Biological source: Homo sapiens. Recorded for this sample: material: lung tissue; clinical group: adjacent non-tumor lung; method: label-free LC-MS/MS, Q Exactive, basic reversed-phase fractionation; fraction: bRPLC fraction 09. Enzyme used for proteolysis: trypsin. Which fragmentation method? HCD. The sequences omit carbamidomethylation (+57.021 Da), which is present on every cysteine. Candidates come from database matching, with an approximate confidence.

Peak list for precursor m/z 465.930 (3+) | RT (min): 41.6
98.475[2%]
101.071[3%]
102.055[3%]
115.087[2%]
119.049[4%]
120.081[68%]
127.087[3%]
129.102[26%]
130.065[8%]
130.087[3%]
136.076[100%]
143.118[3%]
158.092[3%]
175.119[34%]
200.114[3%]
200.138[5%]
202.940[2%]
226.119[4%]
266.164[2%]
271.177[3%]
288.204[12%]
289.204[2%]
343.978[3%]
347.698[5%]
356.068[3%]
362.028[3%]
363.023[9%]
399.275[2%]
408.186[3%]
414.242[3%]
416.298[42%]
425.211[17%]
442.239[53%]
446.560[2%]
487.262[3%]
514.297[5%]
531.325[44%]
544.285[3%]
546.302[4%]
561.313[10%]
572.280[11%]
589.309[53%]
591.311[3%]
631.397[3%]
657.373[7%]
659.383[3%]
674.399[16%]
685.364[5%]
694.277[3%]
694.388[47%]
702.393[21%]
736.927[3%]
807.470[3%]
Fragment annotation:
175.119	y1 +R
288.204	y2 +L
416.298	y3 +K
531.325	y4 +D
266.164	y4++
694.388	y5 +Y
347.698	y5++
807.470	y6 +L
200.114	b1 +[+43.0058]-R
442.239	b3 +LE
589.309	b4 +F
702.393	b5 +L
158.092	y1-NH3
271.177	y2-NH3
399.275	y3-NH3
200.138	y3-NH3++
514.297	y4-NH3
425.211	b3-NH3
572.280	b4-NH3
685.364	b5-NH3
414.242	a3
561.313	a4
674.399	a5
102.055	imm. E
120.081	imm. F
136.076	imm. Y
Interpretation: [+43.0058]-RLEFLYDKLR, very strong
PTMs: carbamylation on the N-terminus; Molecular formula: C64H102N18O17; Monoisotopic mass: 1394.7670 Da; Share of listed intensity explained: 83%; Backbone bonds with an ion: 8 of 9; Protein match: Protein transport protein Sec31A (SEC31A, O94979); Residues: 1149-1158; Taxon: Homo sapiens